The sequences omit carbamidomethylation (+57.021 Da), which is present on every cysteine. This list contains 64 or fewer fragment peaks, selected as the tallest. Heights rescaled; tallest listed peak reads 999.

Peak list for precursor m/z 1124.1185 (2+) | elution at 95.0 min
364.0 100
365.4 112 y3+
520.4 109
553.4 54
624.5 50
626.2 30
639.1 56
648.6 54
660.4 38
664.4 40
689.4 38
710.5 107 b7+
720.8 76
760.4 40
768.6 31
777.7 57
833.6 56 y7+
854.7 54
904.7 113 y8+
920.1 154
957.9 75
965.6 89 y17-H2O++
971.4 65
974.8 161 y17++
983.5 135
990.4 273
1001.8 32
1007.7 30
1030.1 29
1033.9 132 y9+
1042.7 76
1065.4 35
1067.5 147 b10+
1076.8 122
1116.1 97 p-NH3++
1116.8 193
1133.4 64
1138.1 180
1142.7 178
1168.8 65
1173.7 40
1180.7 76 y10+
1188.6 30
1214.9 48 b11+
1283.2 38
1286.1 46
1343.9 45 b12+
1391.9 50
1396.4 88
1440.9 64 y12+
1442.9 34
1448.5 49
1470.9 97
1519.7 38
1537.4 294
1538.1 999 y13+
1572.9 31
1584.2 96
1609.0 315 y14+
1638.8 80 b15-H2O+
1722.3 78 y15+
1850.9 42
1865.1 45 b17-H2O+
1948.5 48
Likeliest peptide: TPTPEIAPLFFEALELLFKA [0.99]
Mods: none
Molecular formula: C110H167N21O29
Theoretical neutral mass: 2246.2239 Da
Bonds covered: 10 of 19
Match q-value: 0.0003

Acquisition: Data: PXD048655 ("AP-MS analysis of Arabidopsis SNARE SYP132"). The sample material stems from Arabidopsis thaliana. The sample: material: plasma membrane fraction, GFP-trap co-immunoprecipitate. Proteolysis: trypsin. Which instrument and fragmentation? LTQ Orbitrap Elite and CID. Fragment tolerance: 0.5 m/z.